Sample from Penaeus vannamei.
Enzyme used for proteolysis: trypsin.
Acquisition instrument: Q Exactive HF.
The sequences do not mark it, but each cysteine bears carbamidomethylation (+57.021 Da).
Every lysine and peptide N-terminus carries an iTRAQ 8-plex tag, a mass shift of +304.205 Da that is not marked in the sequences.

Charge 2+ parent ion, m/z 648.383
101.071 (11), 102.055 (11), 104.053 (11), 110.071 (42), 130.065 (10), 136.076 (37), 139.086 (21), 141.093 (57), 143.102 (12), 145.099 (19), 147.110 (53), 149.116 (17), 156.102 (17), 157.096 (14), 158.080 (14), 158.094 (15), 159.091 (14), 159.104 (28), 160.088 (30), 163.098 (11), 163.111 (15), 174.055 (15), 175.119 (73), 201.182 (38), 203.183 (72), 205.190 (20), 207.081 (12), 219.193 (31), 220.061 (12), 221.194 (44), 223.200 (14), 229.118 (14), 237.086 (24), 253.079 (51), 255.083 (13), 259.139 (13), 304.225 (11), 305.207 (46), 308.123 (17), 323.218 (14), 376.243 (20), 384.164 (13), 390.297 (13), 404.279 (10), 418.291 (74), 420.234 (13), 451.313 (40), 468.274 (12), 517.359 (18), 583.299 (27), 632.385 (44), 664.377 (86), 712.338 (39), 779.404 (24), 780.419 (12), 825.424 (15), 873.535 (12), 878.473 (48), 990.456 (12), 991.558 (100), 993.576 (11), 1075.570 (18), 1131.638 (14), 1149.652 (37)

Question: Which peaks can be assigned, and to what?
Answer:
- 175.119: y1
- 664.377: y5
- 779.404: y6
- 878.473: y7
- 517.359: b2
- 632.385: b3
- 873.535: b5
- 158.094: y1-17
- 259.139: y2-17
- 390.297: a1
- 101.071: Q immonium

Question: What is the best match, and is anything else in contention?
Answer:
- LVDLQFTR	99%

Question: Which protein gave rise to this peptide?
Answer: Beta-galactosidase (C7M84_012111, A0A3R7PF85), residues 171 to 178.

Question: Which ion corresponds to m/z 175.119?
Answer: The identity of the m/z 175.119 peak is y1: the last residue (R), charge 1+.

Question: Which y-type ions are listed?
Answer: y1, y5, y6 and y7.

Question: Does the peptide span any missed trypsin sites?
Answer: No, none.